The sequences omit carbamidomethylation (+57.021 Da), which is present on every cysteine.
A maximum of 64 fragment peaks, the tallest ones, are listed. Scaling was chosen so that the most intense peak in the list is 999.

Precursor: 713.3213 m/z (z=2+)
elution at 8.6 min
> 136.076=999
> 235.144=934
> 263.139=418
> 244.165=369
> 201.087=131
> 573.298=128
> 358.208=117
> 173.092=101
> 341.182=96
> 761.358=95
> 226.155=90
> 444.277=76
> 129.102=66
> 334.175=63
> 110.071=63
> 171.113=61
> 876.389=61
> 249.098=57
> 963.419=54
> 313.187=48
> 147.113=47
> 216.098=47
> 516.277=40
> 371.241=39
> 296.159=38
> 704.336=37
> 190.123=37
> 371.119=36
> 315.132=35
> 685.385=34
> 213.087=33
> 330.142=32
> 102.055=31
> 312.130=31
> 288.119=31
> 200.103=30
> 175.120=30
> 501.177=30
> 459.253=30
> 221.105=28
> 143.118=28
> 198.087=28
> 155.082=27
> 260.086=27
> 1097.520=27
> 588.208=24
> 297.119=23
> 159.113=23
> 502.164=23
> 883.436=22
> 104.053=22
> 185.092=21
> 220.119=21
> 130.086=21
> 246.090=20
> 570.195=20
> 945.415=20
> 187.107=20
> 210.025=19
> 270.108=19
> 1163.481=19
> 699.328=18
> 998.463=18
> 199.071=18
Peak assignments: y1+ at 147.11; y2+ at 244.17; y3+ at 358.21; y4+ at 459.25; y5+ at 516.28; y6+ at 573.30; y7+ at 704.34; y8+ at 761.36; y9+ at 876.39; y10+ at 963.42; b2+ at 263.14; b3+ at 334.18; y1-H2O+ at 129.10; y1-NH3+ at 130.09; y2-H2O+ at 226.16; y3-NH3+ at 341.18; y10-H2O+ at 945.42; a2+ at 235.14; VA-CO internal at 143.12; VA internal at 171.11; AE-CO internal at 173.09; TN-H2O internal at 198.09; AE internal at 201.09; TN internal at 216.10; GMG internal at 246.09; SN[+0.9840]G internal at 260.09; AES-H2O internal at 270.11; AES internal at 288.12; GGTN internal at 330.14; Imm-E at 102.06; Imm-M at 104.05; Imm-Y at 136.08
Proposed peptide: YVAESN[+0.9840]GMGGTNPK
Estimated probability: 99%
PTMs: deamidation on N6 | Molecular formula: C59H92N16O23S | Matched intensity: 81% | Bonds covered: 12 of 13 | Order not shown by the fragments: Y1-V2

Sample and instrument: The study covers Rattus norvegicus and Clonorchis sinensis. Digest: trypsin. Run on LTQ Orbitrap Elite.